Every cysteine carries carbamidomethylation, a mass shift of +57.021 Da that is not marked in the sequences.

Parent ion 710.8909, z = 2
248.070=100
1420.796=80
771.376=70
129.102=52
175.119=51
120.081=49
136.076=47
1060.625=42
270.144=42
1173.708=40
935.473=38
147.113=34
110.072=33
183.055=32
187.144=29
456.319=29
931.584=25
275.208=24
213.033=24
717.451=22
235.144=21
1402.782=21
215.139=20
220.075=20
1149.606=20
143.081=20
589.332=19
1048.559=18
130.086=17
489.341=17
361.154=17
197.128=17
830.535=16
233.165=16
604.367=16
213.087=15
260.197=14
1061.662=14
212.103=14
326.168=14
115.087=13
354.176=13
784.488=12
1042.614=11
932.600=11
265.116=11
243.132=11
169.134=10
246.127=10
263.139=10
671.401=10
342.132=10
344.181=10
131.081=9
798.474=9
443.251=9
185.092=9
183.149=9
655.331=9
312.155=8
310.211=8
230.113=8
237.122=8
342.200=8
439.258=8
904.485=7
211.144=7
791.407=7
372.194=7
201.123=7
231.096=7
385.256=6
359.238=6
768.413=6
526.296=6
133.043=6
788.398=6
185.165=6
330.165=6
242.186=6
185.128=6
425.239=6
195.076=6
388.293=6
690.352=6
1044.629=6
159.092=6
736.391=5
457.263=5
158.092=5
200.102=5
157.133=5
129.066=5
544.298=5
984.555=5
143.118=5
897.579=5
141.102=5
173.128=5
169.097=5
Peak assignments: 129.102 is y1-H2O; 130.086 is y1-NH3; 133.043 is immonium C(cam); 147.113 is y1; 220.075 is a2; 248.070 is b2; 275.208 is y2; 312.155 is internal-LDT-H2O; 326.168 is internal-LET-H2O; 330.165 is internal-LDT; 342.200 is internal-LLD; 344.181 is internal-LET; 361.154 is b3; 388.293 is y3; 443.251 is internal-TLLD; 457.263 is internal-LETL; 489.341 is y4; 604.367 is y5; 717.451 is y6; 830.535 is y7; 931.584 is y8; 1042.614 is y9-H2O; 1060.625 is y9; 1173.708 is y10
Top candidate: SCLETLLDTIKK
How sure: very high
Modifications: only the fixed ones; Intensity explained: 32%

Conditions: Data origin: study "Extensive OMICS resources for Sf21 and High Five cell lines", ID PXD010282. Organisms in this study: Spodoptera frugiperda and Trichoplusia ni. Peptides were produced with trypsin as the protease. Where isotope peaks gave a fragment's charge, it was converted to its singly charged m/z.